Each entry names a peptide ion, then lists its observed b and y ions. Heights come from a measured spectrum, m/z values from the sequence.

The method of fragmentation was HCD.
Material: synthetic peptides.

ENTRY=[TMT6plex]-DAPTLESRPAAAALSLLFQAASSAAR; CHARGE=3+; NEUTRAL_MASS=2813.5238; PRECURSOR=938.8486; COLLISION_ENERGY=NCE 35
Mass	rel_int	Annotation
175.12	26.0	y1
246.16	2.0	y2
317.19	3.0	y3
345.20	45.0	b1
404.23	4.0	y4
416.23	36.0	b2
491.26	6.0	y5
513.29	3.0	b3
550.30	42.0	b8(2+)
562.29	10.0	y6
598.83	1.0	b9(2+)
614.33	11.0	b4
633.33	17.0	y7
634.35	6.0	b10(2+)
669.86	5.0	b11(2+)
705.38	9.0	b12(2+)
727.42	17.0	b5
740.90	15.0	b13(2+)
761.39	16.0	y8
797.44	17.0	b14(2+)
840.96	36.0	b15(2+)
856.46	47.0	b6
858.48	1.0	y18(2+)
897.50	45.0	b16(2+)
908.46	32.0	y9
936.53	3.0	y19(2+)
943.49	7.0	b7
954.04	46.0	b17(2+)
980.04	100.0	y20(2+)
1021.54	25.0	y10
1027.58	21.0	b18(2+)
1044.56	5.0	y21(2+)
1091.61	19.0	b19(2+)
1099.59	2.0	b8
1101.11	5.0	y22(2+)
1127.13	11.0	b20(2+)
1134.63	13.0	y11
1151.63	6.0	y23(2+)
1162.64	8.0	b21(2+)
1200.16	62.0	y24(2+)
1206.16	5.0	b22(2+)
1221.66	23.0	y12
1235.67	83.0	y25(2+)
1249.68	3.0	b23(2+)
1285.19	6.0	b24(2+)
1320.71	12.0	b25(2+)
1334.74	12.0	y13
1405.78	9.0	y14
1409.76	1.0	b12
1476.82	8.0	y15
1547.85	6.0	y16
1618.89	2.0	y17
1715.94	28.0	y18
//

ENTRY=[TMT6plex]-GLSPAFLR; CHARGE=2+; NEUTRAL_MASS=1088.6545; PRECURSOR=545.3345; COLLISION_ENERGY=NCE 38
Mass	rel_int	Annotation
175.12	100.0	y1
287.19	17.0	b1
288.20	7.0	y2
400.28	21.0	b2
402.24	1.0	y7(2+)
435.27	3.0	y3
487.31	42.0	b3
506.31	2.0	y4
584.36	1.0	b4
603.36	19.0	y5
655.40	85.0	b5
690.39	14.0	y6
802.47	56.0	b6
803.48	27.0	y7
915.55	15.0	b7
//

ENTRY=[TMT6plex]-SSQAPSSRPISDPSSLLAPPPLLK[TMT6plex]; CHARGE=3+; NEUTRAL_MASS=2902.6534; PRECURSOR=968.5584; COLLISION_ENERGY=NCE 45
Mass	rel_int	Annotation
317.20	13.0	b1
350.25	9.0	y4(2+)
376.28	51.0	y1
398.78	18.0	y5(2+)
404.23	12.0	b2
447.30	2.0	y6(2+)
489.36	45.0	y2
515.78	9.0	b8(2+)
532.29	37.0	b3
564.30	2.0	b9(2+)
602.44	20.0	y3
603.33	41.0	b4
620.85	2.0	b10(2+)
639.42	5.0	y10(2+)
664.36	4.0	b11(2+)
699.50	63.0	y4
700.38	2.0	b5
721.88	100.0	b12(2+)
770.40	3.0	b13(2+)
787.41	7.0	b6
796.55	59.0	y5
813.92	5.0	b14(2+)
857.43	18.0	b15(2+)
874.45	5.0	b7
893.60	24.0	y6
913.98	8.0	b16(2+)
964.64	1.0	y7
970.52	5.0	b17(2+)
1030.55	3.0	b8
1054.56	2.0	b19(2+)
1327.72	1.0	b11
1442.74	23.0	b12
//

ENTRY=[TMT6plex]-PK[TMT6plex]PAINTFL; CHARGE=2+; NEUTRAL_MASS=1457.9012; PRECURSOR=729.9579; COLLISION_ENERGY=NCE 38
Mass	rel_int	Annotation
279.17	10.0	y2
426.79	39.0	b4(2+)
483.33	31.0	b5(2+)
540.35	100.0	b6(2+)
590.88	59.0	b7(2+)
664.41	12.0	b8(2+)
684.48	16.0	b2
775.43	2.0	y7
781.53	2.0	b3
852.57	10.0	b4
965.65	6.0	b5
1079.70	8.0	b6
1180.75	3.0	b7
//

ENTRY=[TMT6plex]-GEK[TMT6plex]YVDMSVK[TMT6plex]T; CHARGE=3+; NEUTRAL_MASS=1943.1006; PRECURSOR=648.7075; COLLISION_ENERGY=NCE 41
Mass	rel_int	Annotation
287.19	7.0	b1
387.25	11.0	b3(2+)
416.23	18.0	b2
468.78	21.0	b4(2+)
477.32	27.0	y2
518.32	10.0	b5(2+)
575.83	100.0	b6(2+)
641.35	18.0	b7(2+)
663.42	17.0	y4
684.87	32.0	b8(2+)
734.40	7.0	b9(2+)
764.94	5.0	y9(2+)
773.49	3.0	b3
794.46	32.0	y5
909.49	19.0	y6
936.56	8.0	b4
1008.56	9.0	y7
1035.62	4.0	b5
1150.65	20.0	b6
1171.62	6.0	y8
1281.69	6.0	b7
1368.72	6.0	b8
//

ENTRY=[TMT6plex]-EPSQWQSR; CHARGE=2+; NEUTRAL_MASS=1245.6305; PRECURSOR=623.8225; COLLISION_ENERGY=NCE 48
Mass	rel_int	Annotation
175.12	58.0	y1
262.15	17.0	y2
359.21	100.0	b1
390.21	10.0	y3
396.19	1.0	y6(2+)
456.27	13.0	b2
543.30	26.0	b3
576.29	10.0	y4
671.36	38.0	b4
704.35	3.0	y5
791.38	5.0	y6
857.44	3.0	b5
888.43	33.0	y7
//

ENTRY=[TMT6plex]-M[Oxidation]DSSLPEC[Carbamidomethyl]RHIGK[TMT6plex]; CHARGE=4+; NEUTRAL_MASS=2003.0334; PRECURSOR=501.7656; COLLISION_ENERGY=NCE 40
Mass	rel_int	Annotation
342.22	4.0	y4(2+)
376.28	10.0	y1
377.21	10.0	b1
409.23	11.0	y8(3+)
420.27	3.0	y5(2+)
433.30	53.0	y2
492.23	19.0	b2
500.29	37.0	y6(2+)
546.38	18.0	y3
564.81	26.0	y7(2+)
579.26	18.0	b3
613.34	100.0	y8(2+)
666.30	43.0	b4
669.88	4.0	y9(2+)
683.44	17.0	y4
713.40	2.0	y10(2+)
779.38	4.0	b5
//

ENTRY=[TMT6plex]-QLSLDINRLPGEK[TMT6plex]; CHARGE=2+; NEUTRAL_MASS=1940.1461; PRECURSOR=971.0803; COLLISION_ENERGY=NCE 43
Mass	rel_int	Annotation
358.23	100.0	b1
376.28	55.0	y1
471.31	36.0	b2
505.32	7.0	y2
558.34	36.0	b3
562.34	8.0	y3
578.36	17.0	y8(2+)
585.35	9.0	b8(2+)
659.39	93.0	y4
671.43	13.0	b4
772.48	15.0	y5
786.46	67.0	b5
899.54	10.0	b6
928.58	3.0	y6
1013.58	10.0	b7
1155.70	23.0	y8
1169.68	6.0	b8
1270.73	3.0	y9
//

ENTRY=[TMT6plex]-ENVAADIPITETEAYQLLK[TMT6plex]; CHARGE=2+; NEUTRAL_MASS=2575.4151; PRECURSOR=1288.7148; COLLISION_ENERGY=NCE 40
Mass	rel_int	Annotation
359.21	13.0	b1
376.28	23.0	y1
473.26	25.0	b2
489.36	14.0	y2
572.32	22.0	b3
602.44	12.0	y3
643.36	23.0	b4
714.40	12.0	b5
730.50	8.0	y4
829.43	100.0	b6
893.57	7.0	y5
942.51	29.0	b7
964.60	8.0	y6
1039.56	3.0	b8
1093.65	3.0	y7
1152.65	4.0	b9
1194.69	4.0	y8
1253.69	1.0	b10
1323.74	2.0	y9
1382.74	1.0	b11
1424.78	3.0	y10
1537.87	1.0	y11
1612.83	1.0	b13
1634.92	8.0	y12
1748.00	1.0	y13
//

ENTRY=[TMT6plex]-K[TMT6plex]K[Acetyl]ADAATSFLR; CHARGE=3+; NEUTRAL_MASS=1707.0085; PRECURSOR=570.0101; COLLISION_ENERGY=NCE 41
Mass	rel_int	Annotation
175.12	76.0	y1
288.20	6.0	y2
294.22	10.0	b1(2+)
379.27	15.0	b2(2+)
414.79	11.0	b3(2+)
435.27	6.0	y3
472.30	100.0	b4(2+)
507.82	34.0	b5(2+)
522.30	7.0	y4
543.34	33.0	b6(2+)
587.43	4.0	b1
593.86	26.0	b7(2+)
623.35	13.0	y5
637.38	24.0	b8(2+)
694.39	10.0	y6
710.91	3.0	b9(2+)
765.43	52.0	y7
880.45	11.0	y8
943.60	4.0	b4
951.49	9.0	y9
1121.59	9.0	y10
//

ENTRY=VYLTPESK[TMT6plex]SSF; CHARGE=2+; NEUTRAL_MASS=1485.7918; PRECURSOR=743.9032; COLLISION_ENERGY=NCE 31
Mass	rel_int	Annotation
166.09	2.0	y1
263.14	38.0	b2
376.22	9.0	b3
477.27	6.0	b4
505.77	26.0	y7(2+)
556.30	5.0	y8(2+)
661.36	2.0	b10(2+)
697.41	4.0	y4
784.44	17.0	y5
913.48	9.0	y6
1010.54	100.0	y7
1111.58	20.0	y8
1224.67	9.0	y9
//

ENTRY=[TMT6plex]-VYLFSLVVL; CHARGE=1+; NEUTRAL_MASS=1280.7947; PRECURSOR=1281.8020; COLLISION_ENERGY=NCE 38
Mass	rel_int	Annotation
231.17	13.0	y2
329.24	93.0	b1
330.24	24.0	y3
492.30	100.0	b2
605.39	59.0	b3
752.45	30.0	b4
839.49	30.0	b5
952.57	5.0	b6
953.57	13.0	y8
1051.64	2.0	b7
//

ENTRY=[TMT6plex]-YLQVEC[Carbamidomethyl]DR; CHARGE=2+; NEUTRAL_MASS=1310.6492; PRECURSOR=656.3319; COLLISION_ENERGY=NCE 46
Mass	rel_int	Annotation
175.12	100.0	y1
290.15	5.0	y2
393.23	42.0	b1
450.18	13.0	y3
506.32	30.0	b2
579.22	5.0	y4
634.38	38.0	b3
678.29	3.0	y5
733.44	6.0	b4
806.35	3.0	y6
862.49	2.0	b5
919.43	5.0	y7
1022.52	2.0	b6
//